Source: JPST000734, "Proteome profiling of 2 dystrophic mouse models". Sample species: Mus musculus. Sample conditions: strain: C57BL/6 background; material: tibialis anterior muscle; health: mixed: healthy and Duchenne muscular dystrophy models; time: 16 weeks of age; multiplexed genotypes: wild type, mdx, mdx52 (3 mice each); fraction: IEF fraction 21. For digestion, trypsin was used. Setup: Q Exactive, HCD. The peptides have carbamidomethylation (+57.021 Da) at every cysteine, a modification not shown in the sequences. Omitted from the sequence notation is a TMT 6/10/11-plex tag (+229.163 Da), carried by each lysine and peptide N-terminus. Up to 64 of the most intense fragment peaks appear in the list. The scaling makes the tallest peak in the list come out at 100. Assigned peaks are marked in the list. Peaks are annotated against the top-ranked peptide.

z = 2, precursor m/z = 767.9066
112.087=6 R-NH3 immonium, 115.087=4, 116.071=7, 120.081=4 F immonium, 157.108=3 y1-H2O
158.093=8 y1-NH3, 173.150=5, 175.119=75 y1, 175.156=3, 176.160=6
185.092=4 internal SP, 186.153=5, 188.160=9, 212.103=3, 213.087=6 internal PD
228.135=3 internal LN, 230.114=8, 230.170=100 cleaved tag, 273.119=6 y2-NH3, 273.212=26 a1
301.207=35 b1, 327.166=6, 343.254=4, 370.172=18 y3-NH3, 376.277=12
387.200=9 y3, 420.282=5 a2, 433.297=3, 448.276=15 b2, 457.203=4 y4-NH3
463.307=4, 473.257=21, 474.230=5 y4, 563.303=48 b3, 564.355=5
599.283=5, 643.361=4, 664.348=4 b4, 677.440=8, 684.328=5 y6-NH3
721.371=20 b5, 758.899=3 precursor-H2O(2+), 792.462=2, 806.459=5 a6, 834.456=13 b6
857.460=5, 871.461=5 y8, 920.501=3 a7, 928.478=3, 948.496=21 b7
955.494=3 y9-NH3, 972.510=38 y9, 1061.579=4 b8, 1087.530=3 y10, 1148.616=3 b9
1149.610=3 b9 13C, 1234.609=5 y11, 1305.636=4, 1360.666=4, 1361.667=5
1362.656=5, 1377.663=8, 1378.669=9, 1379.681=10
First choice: AFDTGLNLSPDR (99%)
Monoisotopic mass: 1533.7990 Da
Error: -0.2 ppm
Matched intensity: 75%
Protein: Eukaryotic elongation factor 2 kinase (Eef2k, O08796)
Precursor neutral mass: 1533.799 Da
Order not fixed by the main ion series: P10-D11